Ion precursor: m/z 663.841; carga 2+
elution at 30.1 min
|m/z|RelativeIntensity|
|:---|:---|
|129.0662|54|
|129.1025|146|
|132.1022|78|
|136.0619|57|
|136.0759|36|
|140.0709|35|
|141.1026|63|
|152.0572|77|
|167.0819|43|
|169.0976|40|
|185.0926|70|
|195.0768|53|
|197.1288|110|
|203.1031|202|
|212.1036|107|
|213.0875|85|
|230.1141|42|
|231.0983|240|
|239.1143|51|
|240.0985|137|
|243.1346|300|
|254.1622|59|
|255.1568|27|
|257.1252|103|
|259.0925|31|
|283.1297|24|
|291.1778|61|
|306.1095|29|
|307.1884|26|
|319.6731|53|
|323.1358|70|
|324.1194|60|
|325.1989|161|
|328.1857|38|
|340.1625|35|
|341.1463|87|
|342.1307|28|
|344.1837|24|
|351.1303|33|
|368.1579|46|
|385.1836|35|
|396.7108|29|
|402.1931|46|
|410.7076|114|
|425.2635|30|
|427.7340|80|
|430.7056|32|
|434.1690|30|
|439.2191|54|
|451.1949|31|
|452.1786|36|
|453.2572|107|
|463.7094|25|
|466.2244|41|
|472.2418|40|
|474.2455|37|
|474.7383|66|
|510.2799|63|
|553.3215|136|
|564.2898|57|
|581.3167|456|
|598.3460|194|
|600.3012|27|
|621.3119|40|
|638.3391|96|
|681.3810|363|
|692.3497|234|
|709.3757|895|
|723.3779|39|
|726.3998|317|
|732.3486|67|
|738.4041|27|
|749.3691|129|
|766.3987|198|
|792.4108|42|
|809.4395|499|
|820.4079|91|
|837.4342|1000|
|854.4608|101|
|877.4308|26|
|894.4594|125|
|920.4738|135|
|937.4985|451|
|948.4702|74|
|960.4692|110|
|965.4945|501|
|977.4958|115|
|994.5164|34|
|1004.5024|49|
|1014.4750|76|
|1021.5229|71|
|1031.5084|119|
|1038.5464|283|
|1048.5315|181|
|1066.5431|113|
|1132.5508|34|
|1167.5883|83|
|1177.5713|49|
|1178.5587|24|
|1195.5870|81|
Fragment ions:
132.1022 y1+ +L
169.0976 b2+ +AP
325.1989 b3+ +R
453.2572 b4+ +Q
581.3167 b5+ +Q
709.3757 b6+ +Q
837.4342 b7+ +Q
965.4945 b8+ +Q
1066.5431 b9+ +T
1195.5870 b10+ +E
243.1346 y2-H2O+
344.1837 y3-H2O+
472.2418 y4-H2O+
600.3012 y5-H2O+
307.1884 b3-H2O+
564.2898 b5-NH3+
692.3497 b6-NH3+
820.4079 b7-NH3+
410.7076 b7-NH3++
948.4702 b8-NH3+
474.2455 b8-H2O++
474.7383 b8-NH3++
1048.5315 b9-H2O+
1177.5713 b10-H2O+
1178.5587 b10-NH3+
141.1026 a2+
425.2635 a4+
553.3215 a5+
681.3810 a6+
809.4395 a7+
937.4985 a8+
1038.5464 a9+
1167.5883 a10+
203.1031 int TE-CO
212.1036 int QT-H2O
213.0875 int TE-H2O
230.1141 int QT
231.0983 int TE
254.1622 int PR
257.1252 int QQ
385.1836 int QQQ
510.2799 int PRQQ
638.3391 int PRQQQ
766.3987 int PRQQQQ
Possible sequences:
* APRQQQQQTEL (almost certain)
Modified residues: none | Molecular formula: C54H91N19O20 | Monoisotopic mass: 1325.6688 Da | Bonds covered: 9 of 10 | Protein match: Aryl hydrocarbon receptor nuclear translocator (ARNT, P27540) | Residues: 500-510 | Protein's organism: Homo sapiens | Stretches of unproven order: A1-P2

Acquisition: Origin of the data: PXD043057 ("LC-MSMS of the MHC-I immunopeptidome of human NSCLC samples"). Organism: Homo sapiens. Sample conditions: material: lung tumor tissue; clinical group: non-small cell lung carcinoma; extract: MHC class I immunoprecipitation (W6/32), eluted peptides. The peptides went into the measurement without being digested by a protease. Data were collected on orbitrap.